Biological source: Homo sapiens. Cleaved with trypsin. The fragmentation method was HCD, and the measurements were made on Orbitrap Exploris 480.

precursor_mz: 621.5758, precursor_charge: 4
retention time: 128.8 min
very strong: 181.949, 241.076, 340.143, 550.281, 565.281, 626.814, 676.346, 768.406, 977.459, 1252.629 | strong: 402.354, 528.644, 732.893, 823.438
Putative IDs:
1. CHVPLAQAQALVTSELEKFQDR - 90%
Calculated monoisotopic mass: 2482.2638 Da
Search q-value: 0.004
Measured neutral mass: 2482.274 Da
Identified fragments:
- 241.076: b2
- 340.143: b3
- 550.281: b5
- 565.281: y4
- 626.814: y10++
- 676.346: y11++
- 732.893: y12++
- 768.406: y13++
- 823.438: y14-H2O++
- 1252.629: y10